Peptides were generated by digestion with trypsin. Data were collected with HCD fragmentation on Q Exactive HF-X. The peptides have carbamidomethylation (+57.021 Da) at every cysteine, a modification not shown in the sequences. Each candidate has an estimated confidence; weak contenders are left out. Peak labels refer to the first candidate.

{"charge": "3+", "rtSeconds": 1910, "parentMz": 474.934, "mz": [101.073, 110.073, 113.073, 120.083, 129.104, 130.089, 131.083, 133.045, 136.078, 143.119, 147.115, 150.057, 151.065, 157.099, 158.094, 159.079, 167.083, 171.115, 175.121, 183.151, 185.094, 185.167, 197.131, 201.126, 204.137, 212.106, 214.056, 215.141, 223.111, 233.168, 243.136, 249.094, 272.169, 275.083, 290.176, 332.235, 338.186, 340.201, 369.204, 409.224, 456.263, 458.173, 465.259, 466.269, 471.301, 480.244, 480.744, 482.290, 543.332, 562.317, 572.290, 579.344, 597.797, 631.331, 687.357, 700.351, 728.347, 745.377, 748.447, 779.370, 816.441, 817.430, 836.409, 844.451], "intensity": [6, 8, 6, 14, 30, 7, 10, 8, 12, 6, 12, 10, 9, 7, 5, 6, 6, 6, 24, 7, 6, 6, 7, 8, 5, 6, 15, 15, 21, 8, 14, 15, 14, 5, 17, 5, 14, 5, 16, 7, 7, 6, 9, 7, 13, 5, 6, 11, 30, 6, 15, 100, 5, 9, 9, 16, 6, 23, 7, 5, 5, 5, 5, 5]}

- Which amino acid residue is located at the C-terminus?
  R = arginine.

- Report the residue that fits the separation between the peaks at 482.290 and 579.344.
  Here the gap is 97.054, a match for proline (P) with its residue mass of 97.053.

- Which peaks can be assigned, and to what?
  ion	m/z
y1	175.12
y3	369.20
y4	482.29
y5	579.34
y5 2+	290.18
b5	471.30
b6	631.33
b7	745.38
b8	844.45
y1-NH3	158.09
y4-NH3	465.26
y5-NH3	562.32
b4-H2O	340.20
b7-NH3	728.35
Imm-H	110.07
Imm-C(cam)	133.05

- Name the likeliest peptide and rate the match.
  KTAGLCNVPIGHR (99%)